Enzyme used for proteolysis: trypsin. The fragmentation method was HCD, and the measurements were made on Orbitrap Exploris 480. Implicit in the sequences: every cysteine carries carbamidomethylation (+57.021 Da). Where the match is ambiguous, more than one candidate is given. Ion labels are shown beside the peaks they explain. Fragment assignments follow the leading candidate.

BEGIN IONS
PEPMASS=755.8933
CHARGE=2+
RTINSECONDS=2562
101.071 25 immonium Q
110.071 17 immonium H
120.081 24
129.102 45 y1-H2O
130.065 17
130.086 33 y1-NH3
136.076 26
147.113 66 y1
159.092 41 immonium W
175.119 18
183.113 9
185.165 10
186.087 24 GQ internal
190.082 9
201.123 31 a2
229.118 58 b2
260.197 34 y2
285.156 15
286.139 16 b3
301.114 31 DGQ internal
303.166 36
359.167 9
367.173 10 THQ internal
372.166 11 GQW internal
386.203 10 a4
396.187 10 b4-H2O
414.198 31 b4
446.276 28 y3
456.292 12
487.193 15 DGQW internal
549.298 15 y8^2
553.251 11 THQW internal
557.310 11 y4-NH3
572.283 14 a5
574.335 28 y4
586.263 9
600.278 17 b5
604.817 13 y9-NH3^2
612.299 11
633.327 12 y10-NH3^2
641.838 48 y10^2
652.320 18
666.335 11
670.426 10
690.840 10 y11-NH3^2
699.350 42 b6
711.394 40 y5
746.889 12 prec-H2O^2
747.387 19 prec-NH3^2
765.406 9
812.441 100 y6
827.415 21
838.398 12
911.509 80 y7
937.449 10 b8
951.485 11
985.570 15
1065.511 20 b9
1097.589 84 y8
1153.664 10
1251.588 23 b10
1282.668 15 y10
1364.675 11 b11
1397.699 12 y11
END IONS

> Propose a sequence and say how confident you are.
IDGQWVTHQWLK
P(correct): 99%